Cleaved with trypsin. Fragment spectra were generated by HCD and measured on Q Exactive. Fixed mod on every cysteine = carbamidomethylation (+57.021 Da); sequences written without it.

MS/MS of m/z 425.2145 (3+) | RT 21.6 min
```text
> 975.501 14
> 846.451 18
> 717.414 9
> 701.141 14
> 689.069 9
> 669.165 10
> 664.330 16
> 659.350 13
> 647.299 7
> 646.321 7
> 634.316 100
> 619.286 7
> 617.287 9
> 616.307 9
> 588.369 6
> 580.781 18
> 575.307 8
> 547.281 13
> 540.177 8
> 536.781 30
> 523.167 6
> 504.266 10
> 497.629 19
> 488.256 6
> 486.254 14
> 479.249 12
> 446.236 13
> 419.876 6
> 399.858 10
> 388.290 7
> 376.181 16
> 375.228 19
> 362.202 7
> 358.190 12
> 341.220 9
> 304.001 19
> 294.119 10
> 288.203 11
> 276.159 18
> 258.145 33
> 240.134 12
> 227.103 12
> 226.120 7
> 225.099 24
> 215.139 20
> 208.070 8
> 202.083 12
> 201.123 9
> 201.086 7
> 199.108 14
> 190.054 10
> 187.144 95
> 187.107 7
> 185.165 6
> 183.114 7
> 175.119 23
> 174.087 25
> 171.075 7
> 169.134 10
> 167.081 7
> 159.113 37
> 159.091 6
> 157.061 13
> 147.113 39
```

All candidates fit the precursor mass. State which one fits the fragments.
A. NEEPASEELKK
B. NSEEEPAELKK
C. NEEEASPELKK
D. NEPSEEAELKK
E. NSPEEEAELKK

E, NSPEEEAELKK.

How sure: firm
Identified fragments:
y1: 147.113
y9++: 536.781
a2: 174.087
y7: 846.451
y8: 975.501
y9+++: 358.190
b2: 202.083
y8-H2O++: 479.249
y6: 717.414
y3: 388.290
y8++: 488.256
y5: 588.369